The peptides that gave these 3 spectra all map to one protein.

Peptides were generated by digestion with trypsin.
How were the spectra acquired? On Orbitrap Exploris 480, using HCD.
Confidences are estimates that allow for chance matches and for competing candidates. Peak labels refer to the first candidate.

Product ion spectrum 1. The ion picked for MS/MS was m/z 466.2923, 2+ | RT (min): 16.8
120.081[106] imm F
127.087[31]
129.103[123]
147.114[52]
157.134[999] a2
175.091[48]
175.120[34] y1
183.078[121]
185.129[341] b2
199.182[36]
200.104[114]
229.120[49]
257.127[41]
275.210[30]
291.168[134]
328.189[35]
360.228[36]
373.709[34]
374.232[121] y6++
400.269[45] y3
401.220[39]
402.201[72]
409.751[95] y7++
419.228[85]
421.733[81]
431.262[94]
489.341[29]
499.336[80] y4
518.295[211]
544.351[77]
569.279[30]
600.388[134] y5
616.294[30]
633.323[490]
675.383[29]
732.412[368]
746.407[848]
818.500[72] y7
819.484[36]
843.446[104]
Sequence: IAFTVKPR - 99%
Likely co-fragmented peptide: AIIDVQGSK/2 at m/z 465.77, with y1 147.114, y3 291.168, y4 419.228, y5 518.295, y6 633.323, y7 746.407

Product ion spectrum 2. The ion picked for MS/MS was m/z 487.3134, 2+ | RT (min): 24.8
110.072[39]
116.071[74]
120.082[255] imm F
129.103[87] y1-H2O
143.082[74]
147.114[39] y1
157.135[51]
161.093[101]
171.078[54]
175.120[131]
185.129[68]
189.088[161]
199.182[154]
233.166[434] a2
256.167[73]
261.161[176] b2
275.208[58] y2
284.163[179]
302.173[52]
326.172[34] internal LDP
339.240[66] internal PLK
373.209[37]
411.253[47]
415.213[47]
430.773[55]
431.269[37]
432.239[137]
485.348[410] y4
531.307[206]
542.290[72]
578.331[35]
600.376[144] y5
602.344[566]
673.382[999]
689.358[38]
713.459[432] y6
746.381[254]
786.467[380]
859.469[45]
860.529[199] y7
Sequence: LFLDPLKK - 99%
Likely co-fragmented peptide: STIAAVWAR/2 at m/z 487.78, with y1 175.120, b2 189.088, b3 302.173, b4 373.209, y3 432.239, y4 531.307, y5 602.344, y6 673.382, y7 786.467

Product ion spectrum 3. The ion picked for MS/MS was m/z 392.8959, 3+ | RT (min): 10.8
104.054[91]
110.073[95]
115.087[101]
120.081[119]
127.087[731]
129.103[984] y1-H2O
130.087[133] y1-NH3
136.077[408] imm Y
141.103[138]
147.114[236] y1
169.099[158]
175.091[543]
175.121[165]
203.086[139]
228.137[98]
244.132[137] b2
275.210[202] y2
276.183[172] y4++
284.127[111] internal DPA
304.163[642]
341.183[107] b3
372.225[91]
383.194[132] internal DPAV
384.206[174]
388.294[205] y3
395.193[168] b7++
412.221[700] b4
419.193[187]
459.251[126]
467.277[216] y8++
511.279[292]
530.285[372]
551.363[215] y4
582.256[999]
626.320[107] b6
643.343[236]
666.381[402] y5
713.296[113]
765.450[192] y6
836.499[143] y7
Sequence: KDPAVDYLKK - 99%

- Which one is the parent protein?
  Response regulatory domain-containing protein (C3Y92_11770, A0A4P6HL47, Solidesulfovibrio carbinolicus).

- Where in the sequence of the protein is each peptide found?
  IAFTVKPR (139-146), LFLDPLKK (215-222), KDPAVDYLKK (416-425).

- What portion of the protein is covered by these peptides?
  26 of its 447 residues (6%).